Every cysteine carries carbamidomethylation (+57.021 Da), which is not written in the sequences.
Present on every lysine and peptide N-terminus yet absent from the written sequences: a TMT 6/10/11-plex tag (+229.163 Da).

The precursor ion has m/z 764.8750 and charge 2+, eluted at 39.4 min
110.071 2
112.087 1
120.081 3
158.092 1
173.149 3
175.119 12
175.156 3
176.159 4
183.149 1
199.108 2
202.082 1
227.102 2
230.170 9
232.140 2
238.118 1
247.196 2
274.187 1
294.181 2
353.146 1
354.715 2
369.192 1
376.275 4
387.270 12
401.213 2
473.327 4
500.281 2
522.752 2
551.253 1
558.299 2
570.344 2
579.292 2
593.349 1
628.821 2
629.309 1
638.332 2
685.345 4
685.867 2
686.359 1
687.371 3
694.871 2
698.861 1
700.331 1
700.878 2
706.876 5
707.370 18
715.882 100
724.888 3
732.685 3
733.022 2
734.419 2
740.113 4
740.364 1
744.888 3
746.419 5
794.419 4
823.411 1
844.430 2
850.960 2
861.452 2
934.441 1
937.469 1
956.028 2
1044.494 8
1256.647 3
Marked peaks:
175.119 y1 +R
274.187 y2 +V
387.270 y3 +L
746.419 y6 +LMD
861.452 y7 +D
158.092 y1-NH3
844.430 y7-NH3
685.345 b4-H3PO4
1044.494 b7-H3PO4
522.752 b7-H3PO4++
579.292 b8-H3PO4++
1256.647 b9-H3PO4
628.821 b9-H3PO4++
715.882 parent-H3PO4++
112.087 immonium R-NH3
230.170 whole tag
Peptide: S(ph)RDDLMDLVR - very strong
PTMs: phosphorylation on S1
Molecular formula: C57[13C]4H107N17[15N]O23PS
Calculated monoisotopic mass: 1527.7319 Da
Mass error: +2.3 ppm
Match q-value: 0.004
Protein: Lipolysis-stimulated lipoprotein receptor (lsr, A0A0R4IPT5)
Protein's organism: Danio rerio

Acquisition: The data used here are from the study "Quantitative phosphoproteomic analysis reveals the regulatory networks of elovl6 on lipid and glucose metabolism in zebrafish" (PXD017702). The sample under study is from Danio rerio. The sample: material: liver; extract: IMAC phosphopeptide enrichment; tmt mix: wild type and elovl6 knockout livers. Enzyme: trypsin. Fragmentation by HCD; spectra measured on Q Exactive Plus.